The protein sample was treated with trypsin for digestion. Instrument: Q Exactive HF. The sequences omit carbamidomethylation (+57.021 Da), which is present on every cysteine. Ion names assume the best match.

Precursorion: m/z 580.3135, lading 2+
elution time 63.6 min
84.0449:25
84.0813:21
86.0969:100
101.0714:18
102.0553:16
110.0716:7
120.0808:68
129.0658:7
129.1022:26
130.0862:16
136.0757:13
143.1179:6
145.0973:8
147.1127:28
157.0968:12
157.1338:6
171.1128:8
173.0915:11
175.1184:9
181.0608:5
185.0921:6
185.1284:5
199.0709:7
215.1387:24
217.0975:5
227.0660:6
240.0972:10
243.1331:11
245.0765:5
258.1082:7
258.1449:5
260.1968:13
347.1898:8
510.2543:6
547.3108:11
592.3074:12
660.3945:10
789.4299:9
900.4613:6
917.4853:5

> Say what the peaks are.
| m/z | ion |
|---|---|
| 147.1127 | y1 |
| 260.1968 | y2 |
| 547.3108 | y5 |
| 660.3945 | y6 |
| 789.4299 | y7 |
| 917.4853 | y8 |
| 243.1331 | b2 |
| 129.1022 | y1-H2O |
| 130.0862 | y1-NH3 |
| 900.4613 | y8-NH3 |
| 215.1387 | a2 |
| 143.1179 | int LG-CO |
| 171.1128 | int LG |
| 240.0972 | int EQ-H2O |
| 258.1082 | int EQ |
| 84.0449 | imm(E-H2O) |
| 84.0813 | imm(K-NH3) |
| 86.0969 | imm(L/I) |
| 101.0714 | imm(Q) |
| 102.0553 | imm(E) |

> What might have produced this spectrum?
IEQELGTEIK (0.99)

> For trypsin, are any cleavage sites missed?
Missed cleavages: none.

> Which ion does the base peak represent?
What appears at m/z 86.0969 is imm(L/I), namely the immonium ion of leucine or isoleucine.